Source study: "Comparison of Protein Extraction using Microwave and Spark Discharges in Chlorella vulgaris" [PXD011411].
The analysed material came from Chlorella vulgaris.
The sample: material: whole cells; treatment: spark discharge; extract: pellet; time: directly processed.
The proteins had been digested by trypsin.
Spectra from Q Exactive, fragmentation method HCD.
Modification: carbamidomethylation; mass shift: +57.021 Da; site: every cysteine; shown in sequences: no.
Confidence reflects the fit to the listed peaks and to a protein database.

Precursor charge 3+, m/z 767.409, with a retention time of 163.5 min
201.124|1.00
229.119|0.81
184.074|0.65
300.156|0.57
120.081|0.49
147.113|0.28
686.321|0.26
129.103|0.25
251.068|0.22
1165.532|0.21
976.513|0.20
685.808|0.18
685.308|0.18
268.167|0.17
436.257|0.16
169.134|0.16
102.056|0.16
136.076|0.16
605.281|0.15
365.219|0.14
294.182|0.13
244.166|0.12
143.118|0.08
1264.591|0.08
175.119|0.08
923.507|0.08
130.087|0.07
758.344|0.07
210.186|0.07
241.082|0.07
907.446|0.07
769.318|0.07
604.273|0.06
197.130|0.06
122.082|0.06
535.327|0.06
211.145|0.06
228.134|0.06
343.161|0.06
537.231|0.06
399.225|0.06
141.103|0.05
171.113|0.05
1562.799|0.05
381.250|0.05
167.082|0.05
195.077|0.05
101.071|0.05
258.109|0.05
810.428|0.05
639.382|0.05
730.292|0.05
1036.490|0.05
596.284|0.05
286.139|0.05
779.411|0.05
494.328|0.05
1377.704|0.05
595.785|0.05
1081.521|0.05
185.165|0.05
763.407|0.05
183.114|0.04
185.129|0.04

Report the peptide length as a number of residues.
The peptide is 22 residues long.

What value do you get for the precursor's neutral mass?
First m/z − 1.00728, then × 3: 2299.205 Da.

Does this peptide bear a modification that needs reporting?
No modification to report.

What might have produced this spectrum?
DLAVGSPVALLVEEEDQVAAFK (prob. 99%)

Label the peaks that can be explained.
101.071 → immonium Q
102.056 → immonium E
120.081 → immonium F
129.103 → y_1-H2O
130.087 → y_1-NH3
143.118 → int AV-CO
147.113 → y_1
169.134 → int PV-CO
171.113 → int AV
183.114 → y_3(2+)
185.129 → int LA
197.130 → int PV
201.124 → a_2
228.134 → int QV
229.119 → b_2
268.167 → y_5(2+)
294.182 → y_2
300.156 → b_3
343.161 → int DQV
365.219 → y_3
381.250 → int PVAL
399.225 → b_4
436.257 → y_4
535.327 → y_5
810.428 → b_9
907.446 → y_8
1036.490 → y_9
1165.532 → y_10
1377.704 → y_12

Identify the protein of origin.
Dihydrolipoamide acetyltransferase component of pyruvate dehydrogenase complex (D9Q98_005680, A0A9D4YWC9), residues 129 to 150.

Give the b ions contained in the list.
b2, b3, b4 and b9.

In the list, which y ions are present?
y1, y2, y3, y4, y5, y8, y9, y10 and y12.